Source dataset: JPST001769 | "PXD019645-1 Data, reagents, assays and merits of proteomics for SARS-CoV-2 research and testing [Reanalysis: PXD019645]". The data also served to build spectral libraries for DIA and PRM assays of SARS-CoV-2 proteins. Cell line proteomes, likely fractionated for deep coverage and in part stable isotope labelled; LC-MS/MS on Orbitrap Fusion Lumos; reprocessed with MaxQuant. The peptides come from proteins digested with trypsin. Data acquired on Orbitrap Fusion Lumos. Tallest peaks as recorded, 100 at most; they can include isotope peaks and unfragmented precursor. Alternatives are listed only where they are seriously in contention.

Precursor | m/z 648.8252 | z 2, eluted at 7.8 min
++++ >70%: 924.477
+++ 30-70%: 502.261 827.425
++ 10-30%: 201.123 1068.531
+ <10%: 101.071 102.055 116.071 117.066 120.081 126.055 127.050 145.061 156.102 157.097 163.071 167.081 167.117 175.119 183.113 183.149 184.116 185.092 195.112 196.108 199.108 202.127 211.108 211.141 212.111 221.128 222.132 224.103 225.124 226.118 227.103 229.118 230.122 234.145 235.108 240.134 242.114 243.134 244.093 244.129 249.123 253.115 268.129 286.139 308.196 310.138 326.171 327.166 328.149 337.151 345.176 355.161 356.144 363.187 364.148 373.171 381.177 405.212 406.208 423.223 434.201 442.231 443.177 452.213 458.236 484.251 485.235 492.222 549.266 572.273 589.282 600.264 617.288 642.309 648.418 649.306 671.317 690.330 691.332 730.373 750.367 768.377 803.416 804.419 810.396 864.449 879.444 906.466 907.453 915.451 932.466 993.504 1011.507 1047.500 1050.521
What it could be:
#1 EVGSPPLDPTER 0.99
Mass error: +0.1 ppm
Bond coverage: 9 of 11
Observed mass: 1295.636 Da
Order not fixed by the main ion series: E1-V2, T10-E11
Peak labels: 175.12 is y1 +R | 405.21 is y3 +TE | 502.26 is y4 +P | 617.29 is y5 +D | 730.37 is y6 +L | 827.43 is y7 +P | 924.48 is y8 +P | 1011.51 is y9 +S | 1068.53 is y10 +G | 229.12 is b2 +EV | 286.14 is b3 +G | 373.17 is b4 +S | 484.25 is y4-H2O | 485.24 is y4-NH3 | 600.26 is y5-NH3 | 810.40 is y7-NH3 | 906.47 is y8-H2O | 907.45 is y8-NH3 | 1050.52 is y10-H2O | 211.11 is b2-H2O | 268.13 is b3-H2O | 355.16 is b4-H2O | 452.21 is b5-H2O | 549.27 is b6-H2O | 102.06 is a1 | 201.12 is a2 | 345.18 is a4 | 117.07 is internal GS-CO | 127.05 is internal GS-H2O | 145.06 is internal GS | 157.10 is internal VG | 167.08 is internal SP-H2O | 167.12 is internal PP-CO | 185.09 is internal SP | 195.11 is internal PP | 199.11 is internal PT | 224.10 is internal GSP-H2O | 226.12 is internal VGS-H2O | 242.11 is internal GSP | 244.13 is internal VGS | 308.20 is internal PPL | 310.14 is internal PTE-H2O | 326.17 is internal PLD | 328.15 is internal PTE | 423.22 is internal PPLD | 443.18 is internal DPTE | 202.13 is a2 isotope | 212.11 is b2-H2O isotope | 230.12 is b2 isotope